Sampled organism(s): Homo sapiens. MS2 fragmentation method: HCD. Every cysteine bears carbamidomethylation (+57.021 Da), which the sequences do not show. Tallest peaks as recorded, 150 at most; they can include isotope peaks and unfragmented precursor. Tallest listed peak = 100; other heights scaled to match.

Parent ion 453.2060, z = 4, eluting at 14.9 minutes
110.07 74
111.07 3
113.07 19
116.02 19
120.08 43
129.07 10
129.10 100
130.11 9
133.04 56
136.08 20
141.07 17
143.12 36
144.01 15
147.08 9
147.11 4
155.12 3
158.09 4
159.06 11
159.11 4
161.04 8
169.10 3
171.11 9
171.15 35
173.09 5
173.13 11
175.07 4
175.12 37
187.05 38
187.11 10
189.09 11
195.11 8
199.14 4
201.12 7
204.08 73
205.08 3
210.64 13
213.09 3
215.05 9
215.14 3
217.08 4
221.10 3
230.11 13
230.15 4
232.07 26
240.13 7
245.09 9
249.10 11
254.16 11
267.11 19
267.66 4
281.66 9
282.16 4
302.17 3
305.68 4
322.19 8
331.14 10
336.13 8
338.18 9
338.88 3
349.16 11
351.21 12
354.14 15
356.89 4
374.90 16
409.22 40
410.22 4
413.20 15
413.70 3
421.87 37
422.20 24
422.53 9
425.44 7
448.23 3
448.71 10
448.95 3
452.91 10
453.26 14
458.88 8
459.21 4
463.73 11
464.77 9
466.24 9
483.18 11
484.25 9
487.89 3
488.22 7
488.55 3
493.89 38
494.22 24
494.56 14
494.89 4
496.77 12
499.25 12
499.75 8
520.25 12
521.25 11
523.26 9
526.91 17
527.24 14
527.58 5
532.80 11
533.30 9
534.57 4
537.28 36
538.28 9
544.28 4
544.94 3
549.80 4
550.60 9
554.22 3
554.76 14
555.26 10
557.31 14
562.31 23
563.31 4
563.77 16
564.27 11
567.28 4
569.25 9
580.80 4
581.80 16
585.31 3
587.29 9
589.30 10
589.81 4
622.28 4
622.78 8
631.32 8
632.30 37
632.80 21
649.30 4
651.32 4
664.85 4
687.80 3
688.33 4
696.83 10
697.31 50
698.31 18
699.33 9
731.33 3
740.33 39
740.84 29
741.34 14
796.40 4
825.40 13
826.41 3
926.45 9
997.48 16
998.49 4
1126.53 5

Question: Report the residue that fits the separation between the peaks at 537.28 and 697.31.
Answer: Measured gap 160.03 versus residue mass 160.03: a match to cysteine (C) with carbamidomethylation.

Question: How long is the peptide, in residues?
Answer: It contains 15 residues.

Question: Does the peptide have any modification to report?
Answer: None.

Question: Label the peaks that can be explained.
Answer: 175.12 y1 +R, 322.19 y2 +F, 409.22 y3 +S, 537.28 y4 +Q, 697.31 y5 +C, 349.16 y5++, 825.40 y6 +K, 413.20 y6++, 926.45 y7 +T, 463.73 y7++, 997.48 y8 +A, 499.25 y8++, 1126.53 y9 +E, 563.77 y9++, 632.30 y10++ +H, 421.87 y10+++, 740.33 y12++ +SE, 493.89 y12+++, 526.91 y13+++ +V, 550.60 y14+++ +A, 232.07 b2 +CA, 331.14 b3 +V, 158.09 y1-NH3, 520.25 y4-NH3, 554.76 y9-H2O++, 687.80 y11-H2O++, 731.33 y12-H2O++, 133.04 a1, 204.08 a2, 448.71 p-H2O++++, 448.95 p-NH3++++, 143.12 int AV-CO, 159.11 int VS-CO, 169.10 int VS-H2O, 171.11 int AV, 173.09 int AT, 187.11 int VS, 189.09 int SE-CO, 217.08 int SE, 230.15 int TK, 249.10 int EH-H2O, 267.11 int EH, 336.13 int SEH-H2O, 354.14 int SEH, 483.18 int SEHE, 110.07 immonium H, 120.08 immonium F, 111.07 immonium H iso1, 205.08 a2 iso1, 410.22 y3 iso1, 413.70 y6++ iso1, 422.20 y10+++ iso1, 422.53 y10+++ iso2, 494.22 y12+++ iso1, 494.56 y12+++ iso2, 499.75 y8++ iso1, 527.24 y13+++ iso1, 527.58 y13+++ iso2, 538.28 y4 iso1, 555.26 y9-H2O++ iso1, 564.27 y9++ iso1, 632.80 y10++ iso1, 698.31 y5 iso1, 740.84 y12++ iso1, 741.34 y12++ iso2, 826.41 y6 iso1, 998.49 y8 iso1

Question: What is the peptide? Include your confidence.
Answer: CAVSEHEATKCQSFR
ID confidence: confident

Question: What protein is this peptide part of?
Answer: Serotransferrin (TF, P02787), residues 28 to 42.

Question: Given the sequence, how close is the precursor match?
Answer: Referenced to the computed m/z of 453.2056, the error is +0.8 ppm.

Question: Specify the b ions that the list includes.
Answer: b2 and b3.

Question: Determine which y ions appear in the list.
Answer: y1, y2, y3, y4, y5, y6, y7, y8, y9, y10, y12, y13 and y14.